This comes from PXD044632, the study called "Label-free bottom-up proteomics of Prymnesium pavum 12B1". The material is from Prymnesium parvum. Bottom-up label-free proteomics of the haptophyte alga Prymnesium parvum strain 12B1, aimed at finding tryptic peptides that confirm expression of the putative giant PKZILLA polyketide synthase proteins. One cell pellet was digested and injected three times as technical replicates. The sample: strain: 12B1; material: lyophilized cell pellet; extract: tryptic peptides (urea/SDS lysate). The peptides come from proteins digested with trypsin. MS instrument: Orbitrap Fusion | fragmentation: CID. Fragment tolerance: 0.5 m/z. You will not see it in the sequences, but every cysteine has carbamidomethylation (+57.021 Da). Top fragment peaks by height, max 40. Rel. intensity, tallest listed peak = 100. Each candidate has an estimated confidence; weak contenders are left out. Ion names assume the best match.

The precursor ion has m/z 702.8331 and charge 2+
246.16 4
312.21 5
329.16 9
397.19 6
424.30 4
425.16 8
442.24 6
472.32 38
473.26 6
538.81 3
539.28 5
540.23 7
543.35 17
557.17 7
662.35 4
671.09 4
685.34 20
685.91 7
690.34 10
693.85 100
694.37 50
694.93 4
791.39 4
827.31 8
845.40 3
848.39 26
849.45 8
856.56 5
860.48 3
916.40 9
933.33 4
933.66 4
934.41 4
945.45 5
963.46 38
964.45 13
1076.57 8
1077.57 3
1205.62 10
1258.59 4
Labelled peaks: y2 +VK 246.16 | y4 +PE 472.32 | y5 +A 543.35 | y6 +M(ox) 690.34 | y7 +T 791.39 | y8 +G 848.39 | y9 +D 963.46 | y10 +I 1076.57 | y10++ 538.81 | y11 +E 1205.62 | b3 +QAE 329.16 | b4 +I 442.24 | b5 +D 557.17 | b9 933.33 | y9-H2O 945.45 | b3-NH3 312.21 | b4-H2O 424.30 | b4-NH3 425.16 | b5-H2O 539.28 | b5-NH3 540.23 | b8-NH3 845.40 | b9-NH3 916.40 | p-H2O++ 693.85 | y4 iso1 473.26 | y8 iso1 849.45 | y9 iso1 964.45 | y10 iso1 1077.57
Best match: QAEIDGTM(ox)APEVK - confident
Modified residues: oxidation on M8
Molecular formula: C58H97N15O23S
Calculated mass: 1403.6602 Da
Intensity explained: 75%
Bonds covered: 9 of 12
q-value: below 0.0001
From protein: Uncharacterized protein (AB1Y20_004177, A0AB34J760)
Taxon: Prymnesium parvum
Observed mass: 1403.652 Da
Stretches of unproven order: Q1-A2, P10-E11, V12-K13